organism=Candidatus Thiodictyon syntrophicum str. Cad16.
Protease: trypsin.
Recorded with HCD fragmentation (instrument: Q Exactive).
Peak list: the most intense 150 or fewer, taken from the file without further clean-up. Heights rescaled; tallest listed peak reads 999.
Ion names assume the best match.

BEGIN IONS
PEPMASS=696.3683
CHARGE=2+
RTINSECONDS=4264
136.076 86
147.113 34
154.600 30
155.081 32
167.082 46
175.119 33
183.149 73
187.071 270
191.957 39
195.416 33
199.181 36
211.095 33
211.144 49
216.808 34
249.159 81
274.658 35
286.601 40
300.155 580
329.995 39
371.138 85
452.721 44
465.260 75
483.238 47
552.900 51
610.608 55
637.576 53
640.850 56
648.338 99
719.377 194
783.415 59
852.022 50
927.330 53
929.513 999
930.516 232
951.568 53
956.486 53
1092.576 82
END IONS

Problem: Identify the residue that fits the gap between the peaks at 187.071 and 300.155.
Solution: Taking the difference yields 113.084, in agreement with leucine or isoleucine (L/I), residue mass 113.084.

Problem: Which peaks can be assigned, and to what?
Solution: 147.113 y1, 648.338 y6, 719.377 y7, 929.513 y9, 465.260 y9²⁺, 1092.576 y10, 187.071 b2, 300.155 b3, 183.149 int. PI-CO, 211.144 int. PI, 136.076 immonium Y, 930.516 y9 isotope

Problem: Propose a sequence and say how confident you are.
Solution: GELYPIAMEGALK
Confidence in the match: 0.99